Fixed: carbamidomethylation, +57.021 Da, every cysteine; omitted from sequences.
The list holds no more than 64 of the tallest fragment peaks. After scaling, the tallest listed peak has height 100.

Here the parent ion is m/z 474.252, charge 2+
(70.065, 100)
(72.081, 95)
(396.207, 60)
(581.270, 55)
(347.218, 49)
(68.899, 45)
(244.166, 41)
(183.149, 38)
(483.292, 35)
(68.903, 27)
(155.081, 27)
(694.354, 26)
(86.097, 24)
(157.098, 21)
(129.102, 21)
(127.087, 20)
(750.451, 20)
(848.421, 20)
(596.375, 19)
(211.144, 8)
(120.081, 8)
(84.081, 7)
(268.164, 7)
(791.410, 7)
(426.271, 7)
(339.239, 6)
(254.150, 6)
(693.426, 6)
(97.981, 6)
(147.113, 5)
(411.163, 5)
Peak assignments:
| m/z | ion |
|---|---|
| 147.113 | y1+ +K |
| 244.166 | y2+ +P |
| 411.163 | y3+ +S[Phospho] |
| 581.270 | y5+ +GL |
| 694.354 | y6+ +L |
| 791.410 | y7+ +P |
| 396.207 | y7++ |
| 848.421 | y8+ +G |
| 157.098 | b2+ +VG |
| 254.150 | b3+ +P |
| 426.271 | y4-H3PO4+ |
| 483.292 | y5-H3PO4+ |
| 596.375 | y6-H3PO4+ |
| 693.426 | y7-H3PO4+ |
| 347.218 | y7-H3PO4++ |
| 750.451 | y8-H3PO4+ |
| 129.102 | a2+ |
| 127.087 | internal-GP-CO |
| 155.081 | internal-GP |
| 183.149 | internal-PL-CO |
| 211.144 | internal-PL |
| 268.164 | internal-GPL |
| 70.065 | Imm-P |
| 72.081 | Imm-V |
| 84.081 | Imm-K-NH3 |
| 86.097 | Imm-L/I |
Sequence: VGPLGLS[Phospho]PK 99%
Modified residues: phosphorylation on S7
Molecular formula: C40H71N10O14P
Calculated mass: 946.4889 Da
Explained intensity: 89%
Bonds covered: 7 of 8
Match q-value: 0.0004
Source protein: Large ribosomal subunit protein uL11 (rpl-12, P61866)
Position in protein: 32-40
Organism: Caenorhabditis elegans
Order not fixed by the main ion series: G5-L6

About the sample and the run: The sample material stems from Caenorhabditis elegans. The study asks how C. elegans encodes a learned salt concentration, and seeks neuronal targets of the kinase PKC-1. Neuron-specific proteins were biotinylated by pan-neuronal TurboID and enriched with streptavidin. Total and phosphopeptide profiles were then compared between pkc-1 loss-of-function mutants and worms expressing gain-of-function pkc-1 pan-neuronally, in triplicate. The sample: material: whole animals, neuronal proteins labelled by TurboID; genotype: pan-neuronal pkc-1(A160E) gain of function; pan-neuronal TurboID; time: young adult; extract: streptavidin-enriched proteins, phosphopeptides. Enzyme used for proteolysis: trypsin. MS instrument: Q Exactive HF | fragmentation: HCD.